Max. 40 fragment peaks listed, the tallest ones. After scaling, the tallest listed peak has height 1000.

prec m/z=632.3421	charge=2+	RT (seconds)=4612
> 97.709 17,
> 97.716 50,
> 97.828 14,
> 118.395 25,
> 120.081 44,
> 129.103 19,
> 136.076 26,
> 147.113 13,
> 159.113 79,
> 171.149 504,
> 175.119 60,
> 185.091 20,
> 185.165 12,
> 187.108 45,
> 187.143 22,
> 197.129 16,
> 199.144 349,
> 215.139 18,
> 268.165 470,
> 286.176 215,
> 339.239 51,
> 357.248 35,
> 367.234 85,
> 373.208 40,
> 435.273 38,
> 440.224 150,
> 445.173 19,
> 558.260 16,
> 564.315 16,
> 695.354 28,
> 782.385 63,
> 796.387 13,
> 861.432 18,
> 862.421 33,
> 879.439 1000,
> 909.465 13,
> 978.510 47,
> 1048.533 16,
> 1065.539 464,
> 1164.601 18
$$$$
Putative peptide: VVSVPSMELFR
Conf.: very strong, 99%
Molecular formula: C57H94N14O16S
Cleavages seen: 9 of 10
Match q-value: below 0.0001
Source protein: Transketolase (Pden_1275, A1B1I6)
Protein positions: 583-593
Protein's organism: Paracoccus denitrificans
Neutral mass: 1262.670 Da
Residues the ladder does not order: L9-F10
Assigned peaks: 120.081 -> imm F, 159.113 -> internal VS-CO, 171.149 -> a2, 175.119 -> y1, 185.091 -> internal PS, 187.108 -> internal VS, 197.129 -> internal VP, 199.144 -> b2, 268.165 -> b3-H2O, 286.176 -> b3, 367.234 -> b4-H2O, 435.273 -> y3, 440.224 -> y7^2+, 445.173 -> internal PSME, 558.260 -> internal PSMEL, 564.315 -> y4, 695.354 -> y5, 782.385 -> y6, 861.432 -> y7-H2O, 879.439 -> y7, 978.510 -> y8, 1065.539 -> y9, 1164.601 -> y10

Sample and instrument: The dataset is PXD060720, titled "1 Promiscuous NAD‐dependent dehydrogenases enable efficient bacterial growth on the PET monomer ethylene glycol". The sample analysed here came from Paracoccus denitrificans SD1. Conditions of this sample: material: cells. The protease used was trypsin. For these measurements the instrument was Orbitrap Exploris 480 and fragmentation was done by HCD.